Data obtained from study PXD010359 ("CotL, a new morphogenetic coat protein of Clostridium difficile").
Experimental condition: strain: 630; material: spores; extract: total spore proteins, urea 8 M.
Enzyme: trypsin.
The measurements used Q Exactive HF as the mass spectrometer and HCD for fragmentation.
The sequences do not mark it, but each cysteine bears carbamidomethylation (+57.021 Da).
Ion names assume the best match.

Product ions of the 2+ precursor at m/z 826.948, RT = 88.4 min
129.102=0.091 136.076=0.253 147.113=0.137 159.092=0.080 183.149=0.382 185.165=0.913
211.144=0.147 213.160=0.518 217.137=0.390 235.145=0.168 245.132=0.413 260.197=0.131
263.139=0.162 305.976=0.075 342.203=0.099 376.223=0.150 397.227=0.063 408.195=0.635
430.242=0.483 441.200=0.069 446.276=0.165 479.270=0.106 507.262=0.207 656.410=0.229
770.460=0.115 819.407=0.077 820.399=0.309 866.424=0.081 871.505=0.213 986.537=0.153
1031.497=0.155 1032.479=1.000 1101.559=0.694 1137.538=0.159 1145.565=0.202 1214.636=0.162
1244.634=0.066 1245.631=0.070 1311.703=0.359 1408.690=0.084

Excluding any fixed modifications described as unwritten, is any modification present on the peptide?
Modified: yes (deamidation on N6).

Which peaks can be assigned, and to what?
- 185.165: a(2)
- 1101.559: y(9)
- 213.160: b(2)
- 183.149: internal-PL-CO
- 1311.703: y(11)
- 656.410: y(5)
- 871.505: y(7)
- 446.276: y(3)
- 1214.636: y(10)
- 986.537: y(8)
- 211.144: internal-PL
- 147.113: y(1)
- 260.197: y(2)
- 770.460: y(6)
- 342.203: b(3)
- 129.102: y(1)-H2O
- 866.424: b(8)-NH3
- 159.092: imm W
- 441.200: internal-PLN[Deamidated]D

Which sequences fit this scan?
* VIEPLN[Deamidated]DTNPLWLK, 0.99